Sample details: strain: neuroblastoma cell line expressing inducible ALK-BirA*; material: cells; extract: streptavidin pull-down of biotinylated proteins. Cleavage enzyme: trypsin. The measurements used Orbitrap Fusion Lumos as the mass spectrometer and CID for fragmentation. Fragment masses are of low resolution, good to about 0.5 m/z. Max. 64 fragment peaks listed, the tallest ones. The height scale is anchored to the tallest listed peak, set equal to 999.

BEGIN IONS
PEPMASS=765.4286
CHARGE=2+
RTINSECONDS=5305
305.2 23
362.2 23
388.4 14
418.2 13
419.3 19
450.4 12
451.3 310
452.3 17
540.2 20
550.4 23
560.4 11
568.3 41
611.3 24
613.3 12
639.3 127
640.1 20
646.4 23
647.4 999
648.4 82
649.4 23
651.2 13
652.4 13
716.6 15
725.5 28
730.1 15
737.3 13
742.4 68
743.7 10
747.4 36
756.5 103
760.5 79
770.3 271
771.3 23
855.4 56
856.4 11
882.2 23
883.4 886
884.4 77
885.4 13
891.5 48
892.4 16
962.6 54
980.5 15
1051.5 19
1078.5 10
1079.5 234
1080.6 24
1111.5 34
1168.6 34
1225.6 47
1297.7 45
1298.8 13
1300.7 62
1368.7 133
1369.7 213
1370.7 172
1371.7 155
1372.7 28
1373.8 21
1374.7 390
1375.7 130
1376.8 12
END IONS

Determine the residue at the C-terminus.
It is lysine (K).

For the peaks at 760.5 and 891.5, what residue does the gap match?
They sit 131.0 apart, and that matches methionine (M) (residue mass 131.0).

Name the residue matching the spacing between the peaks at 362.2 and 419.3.
Observed 57.1, residue mass 57.0, matched to glycine (G).

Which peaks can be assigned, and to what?
y1 (451.3); y2 (550.4); y3 (647.4); y4 (760.5); y5 (891.5); y6 (962.6); y7 (1111.5); y8 (1168.6); b1 (362.2); b2 (419.3); b3 (568.3); b4 (639.3); b5 (770.3); b6 (883.4); b7 (980.5); b8 (1079.5); a3 (540.2); a4 (611.3); a6 (855.4); p-H2O²⁺ (756.5); y1 M+1 (452.3); b4 M+1 (640.1); y3 M+1 (648.4); b5 M+1 (771.3); b6 M+1 (884.4); y5 M+1 (892.4); b8 M+1 (1080.6)

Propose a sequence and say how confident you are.
(tmtpro)-GGC(mmts)AMLPVK(tmtpro)
P(correct): 0.99

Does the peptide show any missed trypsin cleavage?
Zero.

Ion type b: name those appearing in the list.
b1, b2, b3, b4, b5, b6, b7 and b8.

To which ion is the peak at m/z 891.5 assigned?
Identity of m/z 891.5: y5 - the last 5 residues (MLPVK), charge 1+.

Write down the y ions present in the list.
y1, y2, y3, y4, y5, y6, y7 and y8.